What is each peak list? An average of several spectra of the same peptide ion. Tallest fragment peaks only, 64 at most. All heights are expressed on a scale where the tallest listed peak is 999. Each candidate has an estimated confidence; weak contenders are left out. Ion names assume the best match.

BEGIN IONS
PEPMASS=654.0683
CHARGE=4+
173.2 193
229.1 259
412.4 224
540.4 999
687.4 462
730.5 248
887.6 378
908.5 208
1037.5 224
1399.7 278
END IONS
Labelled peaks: y8 = 908.5, y9 +E = 1037.5, y13 = 1399.7, b5 = 540.4, b6 +M[Oxidation] = 687.4, b8 +AE = 887.6, a7 = 730.5
Candidate peptides:
* RGINVM[Oxidation]AEIDVPGHAESWGNGYPK [fairly high]
Modifications: oxidation on M6
Formula: C114H173N33O36S
Cleavages seen: 6 of 23

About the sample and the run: Sample species: Zea mays. Fragmentation was carried out by HCD. MS2 resolution: low (0.5 m/z tolerance).